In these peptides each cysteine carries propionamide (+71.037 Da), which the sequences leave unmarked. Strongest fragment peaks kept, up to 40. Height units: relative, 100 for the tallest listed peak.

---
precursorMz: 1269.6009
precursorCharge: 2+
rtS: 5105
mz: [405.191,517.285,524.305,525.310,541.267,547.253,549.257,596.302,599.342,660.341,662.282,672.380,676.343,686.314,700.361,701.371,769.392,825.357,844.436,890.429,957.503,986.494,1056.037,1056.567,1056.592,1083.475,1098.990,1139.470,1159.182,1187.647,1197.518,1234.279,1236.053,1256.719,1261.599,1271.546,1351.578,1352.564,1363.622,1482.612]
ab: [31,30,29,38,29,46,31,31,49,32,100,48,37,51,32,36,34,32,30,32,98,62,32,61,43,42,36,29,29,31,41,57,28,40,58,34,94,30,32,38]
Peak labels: y4 (547.25) | y5 (662.28) | y6 (825.36) | y12 (1351.58) | y13 (1482.61) | y20(2+) (1098.99) | b6 (700.36) | b8 (844.44) | b9 (957.50) | b10 (1056.57) | b7-H2O (769.39)
Best hit: VLECLASGIVMPDGSGIYDPCEK
Match confidence: 90%
Modifications: only the fixed ones; Elemental formula: C109H176N26O37S3; Theoretical neutral mass: 2537.1852 Da; Precursor mass error: +0.8 ppm; Explained intensity: 35%; Backbone bonds with an ion: 9 of 22; Neutral mass: 2537.187 Da; Order not fixed by the main ion series: V1-E3, C4-A6, S7-G8, P12-I17, P20-K23

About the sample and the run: The sample was taken from Homo sapiens. Experimental condition: material: cerebral cortex; clinical group: chronic traumatic encephalopathy; extract: sarkosyl-insoluble fraction. Proteins were proteolysed with trypsin. The measurements were made on timsTOF Pro.